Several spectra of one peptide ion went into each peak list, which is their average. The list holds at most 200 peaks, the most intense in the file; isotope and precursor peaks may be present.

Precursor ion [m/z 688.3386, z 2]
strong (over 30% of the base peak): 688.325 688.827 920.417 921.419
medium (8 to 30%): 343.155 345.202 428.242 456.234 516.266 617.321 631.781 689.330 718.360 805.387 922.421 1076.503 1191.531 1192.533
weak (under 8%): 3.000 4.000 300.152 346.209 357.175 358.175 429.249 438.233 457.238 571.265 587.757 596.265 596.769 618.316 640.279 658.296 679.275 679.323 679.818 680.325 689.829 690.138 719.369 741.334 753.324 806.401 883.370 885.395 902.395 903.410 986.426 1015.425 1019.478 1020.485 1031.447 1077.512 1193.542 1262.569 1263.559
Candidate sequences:
1. IADGVN(deam)STTGNPTK | almost certain, 99%
PTMs: deamidation on N6; Molecular formula: C56H94N16O24; Matched intensity: 96%; Bond coverage: 10 of 13; Order not shown by the fragments: G10-N11, P12-K14
Peak identities: b(3) 300.15 | internal ADGV 343.16 | y(3) 345.20 | y(3)+i 346.21 | b(4) 357.18 | a(5) 428.24 | a(5)+i 429.25 | b(5)-H2O 438.23 | b(5) 456.23 | b(5)+i 457.24 | y(5) 516.27 | b(6) 571.27 | y(12)-NH3^2 587.76 | y(12)^2 596.27 | y(12)^2+i 596.77 | y(6) 617.32 | y(6)+i 618.32 | y(13)^2 631.78 | b(7)-H2O 640.28 | b(7) 658.30 | precursor-H2O^2 679.32 | precursor-H2O^2+i 679.82 | precursor-H2O^2+2i 680.33 | precursor^2 688.33 | precursor^2+i 688.83 | precursor^2+2i 689.33 | precursor^2+3i 689.83 | y(7) 718.36 | y(7)+i 719.37 | b(8)-H2O 741.33 | y(8) 805.39 | y(8)+i 806.40 | y(9)-H2O 902.40 | y(9)-NH3 903.41 | y(9) 920.42 | y(9)+i 921.42 | y(9)+2i 922.42 | y(10) 1019.48 | y(10)+i 1020.49 | b(11) 1031.45 | y(11) 1076.50 | y(11)+i 1077.51 | y(12) 1191.53 | y(12)+i 1192.53 | y(12)+2i 1193.54 | y(13) 1262.57 | y(13)+i 1263.56

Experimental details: Biological source: Zea mays. Note that fragmentation was by CID.